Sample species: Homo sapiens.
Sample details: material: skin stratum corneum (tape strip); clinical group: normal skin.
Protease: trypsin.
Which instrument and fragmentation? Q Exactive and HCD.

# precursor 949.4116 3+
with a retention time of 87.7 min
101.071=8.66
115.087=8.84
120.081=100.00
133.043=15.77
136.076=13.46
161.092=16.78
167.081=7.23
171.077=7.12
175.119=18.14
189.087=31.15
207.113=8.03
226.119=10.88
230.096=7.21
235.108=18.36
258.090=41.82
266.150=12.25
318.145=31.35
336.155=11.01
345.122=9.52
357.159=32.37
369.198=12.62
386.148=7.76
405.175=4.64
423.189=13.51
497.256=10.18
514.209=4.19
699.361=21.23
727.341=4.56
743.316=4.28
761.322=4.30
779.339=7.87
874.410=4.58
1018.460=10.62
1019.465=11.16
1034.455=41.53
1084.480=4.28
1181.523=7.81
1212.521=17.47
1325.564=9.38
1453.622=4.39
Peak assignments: 175.119 y1 +R, 369.198 y2 +H[+57.0215], 497.256 y3 +Q, 727.341 y5 +TE, 874.410 y6 +F, 1018.460 y8 +GS, 1181.523 y9 +Y, 1325.564 y11 +GS, 1453.622 y12 +Q, 1034.455 y17(2+), 1212.521 y20(2+) +PC[+57.0215]V, 189.087 b2 +TS, 336.155 b3 +F, 423.189 b4 +S, 779.339 b7 +PC[+57.0215]V, 171.077 b2-H2O, 318.145 b3-H2O, 405.175 b4-H2O, 761.322 b7-H2O, 161.092 a2, 207.113 internal-SF-CO, 226.119 internal-PQ, 230.096 internal-PC[+57.0215]-CO, 235.108 internal-SF, 258.090 internal-PC[+57.0215], 345.122 internal-SPC[+57.0215], 357.159 internal-PC[+57.0215]V, 386.148 internal-PQC[+57.0215], 514.209 internal-PQC[+57.0215]Q, 743.316 internal-PQC[+57.0215]QTQ, 101.071 immonium Q, 120.081 immonium F, 133.043 immonium C(cam), 136.076 immonium Y, 1019.465 y8 13C
Best hit: TSFSPC[+57.0215]VPQC[+57.0215]QTQGSYGSFTEQH[+57.0215]R - 90%
Formula: C119H176N36O42S2
Error: -1.9 ppm
Matched intensity: 91%
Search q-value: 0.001
Organism: Homo sapiens
Neutral mass: 2845.213 Da